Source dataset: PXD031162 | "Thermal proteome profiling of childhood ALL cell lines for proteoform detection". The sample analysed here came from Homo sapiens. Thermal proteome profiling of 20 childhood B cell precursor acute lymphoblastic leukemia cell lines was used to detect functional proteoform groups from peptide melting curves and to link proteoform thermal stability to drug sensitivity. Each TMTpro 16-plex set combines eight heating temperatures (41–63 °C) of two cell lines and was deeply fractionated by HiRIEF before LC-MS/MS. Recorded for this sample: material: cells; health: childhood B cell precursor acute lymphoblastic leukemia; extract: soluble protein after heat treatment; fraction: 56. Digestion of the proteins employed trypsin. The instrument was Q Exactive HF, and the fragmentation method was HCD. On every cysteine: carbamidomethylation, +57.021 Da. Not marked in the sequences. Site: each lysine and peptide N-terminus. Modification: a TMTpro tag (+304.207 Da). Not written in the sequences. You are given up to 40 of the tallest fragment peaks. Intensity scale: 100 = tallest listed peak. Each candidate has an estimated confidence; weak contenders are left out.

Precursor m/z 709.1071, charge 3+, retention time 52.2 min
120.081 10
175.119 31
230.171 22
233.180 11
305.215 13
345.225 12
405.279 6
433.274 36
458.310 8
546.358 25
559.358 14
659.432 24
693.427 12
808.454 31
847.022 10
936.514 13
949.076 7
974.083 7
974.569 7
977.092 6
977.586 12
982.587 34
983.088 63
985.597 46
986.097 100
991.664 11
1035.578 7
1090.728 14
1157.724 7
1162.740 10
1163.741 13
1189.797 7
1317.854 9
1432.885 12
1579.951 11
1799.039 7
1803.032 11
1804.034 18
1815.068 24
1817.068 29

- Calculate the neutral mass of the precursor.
  Neutral mass = 3 × (m/z − 1.00728) = 2124.299 Da.

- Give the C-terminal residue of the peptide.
  Arginine [R].

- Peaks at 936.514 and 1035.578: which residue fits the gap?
  Gap 99.064: valine (V), residue mass 99.068.

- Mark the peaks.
  175.119 y1, 345.225 y3, 458.310 y4, 559.358 y5, 991.664 y6, 1090.728 y7, 1189.797 y8, 1317.854 y9, 659.432 y9++, 1432.885 y10, 1579.951 y11, 847.022 y12++, 433.274 b1, 546.358 b2, 693.427 b3, 808.454 b4, 936.514 b5, 1035.578 b6, 405.279 a1, 120.081 immonium F, 305.215 cleaved tag

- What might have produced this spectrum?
  1) QLFDQVVKTIGLR, 0.99

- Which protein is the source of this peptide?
  Moesin (MSN, P26038), residues 28 to 40 (other genes whose proteins hold it: 1).